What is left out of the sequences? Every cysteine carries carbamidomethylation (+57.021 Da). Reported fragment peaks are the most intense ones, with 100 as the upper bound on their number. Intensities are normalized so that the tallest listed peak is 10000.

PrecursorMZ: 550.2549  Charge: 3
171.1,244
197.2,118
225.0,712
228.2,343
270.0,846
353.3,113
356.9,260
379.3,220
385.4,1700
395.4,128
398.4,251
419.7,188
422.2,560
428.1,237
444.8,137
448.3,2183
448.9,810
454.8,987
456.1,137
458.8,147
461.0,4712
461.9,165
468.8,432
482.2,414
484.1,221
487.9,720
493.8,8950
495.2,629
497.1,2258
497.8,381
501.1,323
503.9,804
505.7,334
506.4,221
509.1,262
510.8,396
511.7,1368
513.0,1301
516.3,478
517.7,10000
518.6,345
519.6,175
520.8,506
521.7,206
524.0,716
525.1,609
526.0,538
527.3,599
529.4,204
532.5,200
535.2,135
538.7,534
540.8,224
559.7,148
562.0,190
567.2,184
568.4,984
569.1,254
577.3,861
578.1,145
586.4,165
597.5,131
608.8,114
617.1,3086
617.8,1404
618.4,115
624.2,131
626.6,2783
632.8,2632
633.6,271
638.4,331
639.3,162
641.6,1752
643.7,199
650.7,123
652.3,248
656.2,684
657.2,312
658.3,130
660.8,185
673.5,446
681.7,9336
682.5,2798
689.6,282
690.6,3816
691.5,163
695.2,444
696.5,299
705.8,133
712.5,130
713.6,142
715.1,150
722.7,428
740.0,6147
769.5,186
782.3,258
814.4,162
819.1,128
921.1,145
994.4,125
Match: GLVQEEGS[+79.9663]GPVHGFR (prob. 0.99)
Precursor error: +1.4 ppm
Bonds covered: 8 of 14
Measured neutral mass: 1647.743 Da
Interpreted peaks: {"b2": 171.1, "b3": 270.0, "y3": 379.3, "y7 2+": 385.4, "b4": 398.4, "y9-H3PO4 2+": 448.3, "y13 3+": 493.8, "y9 2+": 497.1, "y10-H3PO4 2+": 513.0, "y4": 516.3, "precursor-H3PO4 3+": 517.7, "b5": 527.3, "y11-H3PO4 2+": 577.3, "y11 2+": 626.6, "b6-H2O": 638.4, "b6-H2O isotope": 639.3, "y12-H3PO4 2+": 641.6, "b6": 656.2, "b6 isotope": 657.2, "y12 2+": 690.6, "y13 2+": 740.0, "b8-H3PO4": 782.3}

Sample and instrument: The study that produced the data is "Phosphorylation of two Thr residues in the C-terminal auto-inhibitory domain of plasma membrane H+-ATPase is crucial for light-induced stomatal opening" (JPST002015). organism=Arabidopsis thaliana. The sample: material: guard cell protoplasts; extract: phosphopeptides (HAMMOC enrichment). Peptides were generated by digestion with trypsin. Tandem mass spectra were obtained on LTQ Orbitrap. Fragment tolerance: 0.5 m/z.